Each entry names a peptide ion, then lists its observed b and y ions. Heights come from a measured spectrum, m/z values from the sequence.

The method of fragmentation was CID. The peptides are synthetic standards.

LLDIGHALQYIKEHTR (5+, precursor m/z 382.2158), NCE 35
'138.413': 1 y3+++
'175.119': 1 y1
'207.116': 1 y3++
'224.126': 1 y5+++
'227.175': 13 b2
'261.821': 1 y6+++
'271.638': 1 y4++
'276.167': 1 y2
'316.175': 1 y7+++
'325.187': 1 b6++
'335.685': 2 y5++
'342.202': 3 b3
'358.861': 1 y8+++
'360.706': 1 b7++
'392.227': 16 y6++
'396.556': 1 y9+++
'413.226': 1 y3
'420.235': 3 y10+++
'455.286': 1 b4
'465.921': 4 y11+++
'473.759': 13 y7++
'481.277': 1 b9++
'484.928': 100 y12+++
'498.949': 1 b13+++
'512.308': 1 b5
'522.623': 29 y13+++
'537.788': 4 y8++
'542.268': 1 y4
'544.635': 1 b14+++
'560.965': 30 y14+++
'562.809': 1 b10++
'594.330': 1 y9++
'619.351': 1 b11++
'629.849': 3 y10++
'649.367': 1 b6
'670.363': 1 y5
'698.378': 1 y11++
'720.404': 1 b7
'726.889': 1 y12++
'747.919': 1 b13++
'783.431': 1 y13++
'783.447': 1 y6
'833.488': 1 b8
'946.510': 1 y7
'961.547': 1 b9
'1124.610': 1 b10

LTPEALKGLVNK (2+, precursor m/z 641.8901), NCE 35
'215.139': 1 b2
'261.156': 1 y2
'312.192': 1 b3
'360.224': 1 y3
'386.258': 1 y7++
'405.740': 1 b8++
'421.777': 1 y8++
'441.234': 1 b4
'462.282': 1 b9++
'473.308': 1 y4
'486.298': 1 y9++
'512.271': 1 b5
'530.330': 5 y5
'534.824': 100 y10++
'585.348': 4 y11++
'625.356': 2 b6
'658.425': 2 y6
'753.451': 1 b7
'771.509': 2 y7
'810.472': 1 b8
'842.546': 3 y8
'923.556': 1 b9
'971.588': 1 y9
'1022.624': 2 b10
'1068.641': 9 y10
'1136.667': 1 b11
'1169.689': 1 y11

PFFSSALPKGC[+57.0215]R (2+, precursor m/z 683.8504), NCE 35
'245.128': 11 b2
'335.150': 1 y2
'392.171': 15 y3
'392.197': 15 b3
'401.224': 2 y7++
'444.740': 2 y8++
'479.229': 7 b4
'488.256': 4 y9++
'488.269': 4 b9++
'516.779': 1 b10++
'520.266': 3 y4
'561.790': 35 y10++
'566.261': 5 b5
'617.319': 100 y5
'635.324': 13 y11++
'637.298': 11 b6
'730.403': 26 y6
'750.382': 17 b7
'801.440': 20 y7
'847.435': 2 b8
'888.472': 19 y8
'975.504': 30 y9
'975.530': 30 b9
'1032.551': 1 b10
'1122.572': 19 y10
'1192.582': 2 b11
'1269.641': 2 y11